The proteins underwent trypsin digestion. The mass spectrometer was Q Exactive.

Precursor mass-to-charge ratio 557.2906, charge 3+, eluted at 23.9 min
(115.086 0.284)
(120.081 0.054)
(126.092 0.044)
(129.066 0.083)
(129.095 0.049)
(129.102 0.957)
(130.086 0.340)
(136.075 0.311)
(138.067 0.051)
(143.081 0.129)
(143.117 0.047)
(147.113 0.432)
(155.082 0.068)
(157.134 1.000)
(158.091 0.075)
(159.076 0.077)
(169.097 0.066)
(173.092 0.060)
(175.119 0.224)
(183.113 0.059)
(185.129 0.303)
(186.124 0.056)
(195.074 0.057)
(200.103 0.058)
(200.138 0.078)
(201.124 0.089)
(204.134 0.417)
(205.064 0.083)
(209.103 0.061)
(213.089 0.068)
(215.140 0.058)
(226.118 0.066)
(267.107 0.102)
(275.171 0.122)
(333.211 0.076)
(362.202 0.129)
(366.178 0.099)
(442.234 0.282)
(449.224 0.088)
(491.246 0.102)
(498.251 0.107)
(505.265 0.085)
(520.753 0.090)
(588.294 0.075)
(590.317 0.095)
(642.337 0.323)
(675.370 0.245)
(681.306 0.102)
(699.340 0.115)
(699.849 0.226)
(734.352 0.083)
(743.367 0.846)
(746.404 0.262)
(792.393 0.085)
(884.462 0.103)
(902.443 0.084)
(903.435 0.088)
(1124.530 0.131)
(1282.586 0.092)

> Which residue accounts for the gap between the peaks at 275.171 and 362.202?
Gap of 87.031 observed, consistent with residue mass 87.032 for serine (S).

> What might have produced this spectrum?
ALSN[+0.9840]GARPGSPAVESAGK [confident]

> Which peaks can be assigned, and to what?
y1 +K at 147.113; y2 +G at 204.134; y3 +A at 275.171; y4 +S at 362.202; y5 +E at 491.246; y6 +V at 590.317; y14^2 at 642.337; y15^2 +N[+0.9840] at 699.849; y16^2 +S at 743.367; b2 +AL at 185.129; y1-18 at 129.102; y1-17 at 130.086; y2-18 at 186.124; y4-17^2 at 173.092; y16-18^2 at 734.352; a2 at 157.134; internal GA at 129.066; internal PG at 155.082; internal SA at 159.076; internal PA at 169.097; internal LS-18 at 183.113; internal LS at 201.124

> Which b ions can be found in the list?
b2.

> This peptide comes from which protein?
Uncharacterized protein (PANT1444_LOCUS12258, A0A7S0ERJ9), residues 153 to 170.

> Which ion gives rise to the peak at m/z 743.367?
You are looking at y16^2 at m/z 743.367, which corresponds to the last 16 residues (SNGARPGSPAVESAGK), charge 2+.